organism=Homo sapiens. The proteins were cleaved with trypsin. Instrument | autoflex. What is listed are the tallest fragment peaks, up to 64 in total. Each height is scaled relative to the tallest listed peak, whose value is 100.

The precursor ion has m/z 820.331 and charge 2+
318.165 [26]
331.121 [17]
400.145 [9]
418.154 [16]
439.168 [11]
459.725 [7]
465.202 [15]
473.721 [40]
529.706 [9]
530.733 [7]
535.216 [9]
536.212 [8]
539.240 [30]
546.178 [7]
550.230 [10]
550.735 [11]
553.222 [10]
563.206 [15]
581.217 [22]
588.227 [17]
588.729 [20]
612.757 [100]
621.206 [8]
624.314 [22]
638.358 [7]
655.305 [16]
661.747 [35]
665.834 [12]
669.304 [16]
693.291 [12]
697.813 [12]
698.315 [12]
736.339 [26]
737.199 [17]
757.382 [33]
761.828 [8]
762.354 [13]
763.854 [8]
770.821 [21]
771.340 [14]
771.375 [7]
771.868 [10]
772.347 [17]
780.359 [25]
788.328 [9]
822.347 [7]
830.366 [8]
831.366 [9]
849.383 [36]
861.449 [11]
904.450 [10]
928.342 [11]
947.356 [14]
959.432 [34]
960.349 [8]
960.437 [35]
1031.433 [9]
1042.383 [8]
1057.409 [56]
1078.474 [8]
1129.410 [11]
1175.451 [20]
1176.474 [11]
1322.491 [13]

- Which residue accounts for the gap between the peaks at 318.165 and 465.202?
  The observed gap, 147.037, agrees with the residue mass of methionine (M) with oxidation, 147.035.

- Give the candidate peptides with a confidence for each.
  1. HLQQGSES[+79.9663]PMM[+15.9949]IGE (95%)

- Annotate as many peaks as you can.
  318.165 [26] [y3]
331.121 [17] [unknown]
400.145 [9] [unknown]
418.154 [16] [unknown]
439.168 [11] [unknown]
459.725 [7] [unknown]
465.202 [15] [y4]
473.721 [40] [b9-H3PO4²⁺]
529.706 [9] [unknown]
530.733 [7] [unknown]
535.216 [9] [unknown]
536.212 [8] [unknown]
539.240 [30] [b10-H3PO4²⁺]
546.178 [7] [unknown]
550.230 [10] [unknown]
550.735 [11] [unknown]
553.222 [10] [unknown]
563.206 [15] [unknown]
581.217 [22] [unknown]
588.227 [17] [b10²⁺]
588.729 [20] [b10²⁺ M+1]
612.757 [100] [b11-H3PO4²⁺]
621.206 [8] [unknown]
624.314 [22] [unknown]
638.358 [7] [unknown]
655.305 [16] [unknown]
661.747 [35] [b11²⁺]
665.834 [12] [unknown]
669.304 [16] [b12-H3PO4²⁺]
693.291 [12] [y6]
697.813 [12] [b13-H3PO4²⁺]
698.315 [12] [b13-H3PO4²⁺ M+1]
736.339 [26] [unknown]
737.199 [17] [unknown]
757.382 [33] [unknown]
761.828 [8] [unknown]
762.354 [13] [b7-H2O]
763.854 [8] [unknown]
770.821 [21] [unknown]
771.340 [14] [precursor-H3PO4²⁺]
771.375 [7] [unknown]
771.868 [10] [unknown]
772.347 [17] [unknown]
780.359 [25] [b7]
788.328 [9] [precursor-CH4SO²⁺]
822.347 [7] [unknown]
830.366 [8] [unknown]
831.366 [9] [unknown]
849.383 [36] [b8-H3PO4]
861.449 [11] [unknown]
904.450 [10] [unknown]
928.342 [11] [unknown]
947.356 [14] [b8]
959.432 [34] [unknown]
960.349 [8] [unknown]
960.437 [35] [unknown]
1031.433 [9] [unknown]
1042.383 [8] [unknown]
1057.409 [56] [unknown]
1078.474 [8] [unknown]
1129.410 [11] [unknown]
1175.451 [20] [b10]
1176.474 [11] [unknown]
1322.491 [13] [b11]

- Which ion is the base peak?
  Peak m/z 612.757 -> b11-H3PO4²⁺: the first 11 residues (HLQQGSESPMM), charge 2+ after loss of phosphoric acid.

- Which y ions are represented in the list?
  y3, y4 and y6.

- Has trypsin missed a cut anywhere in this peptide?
  No.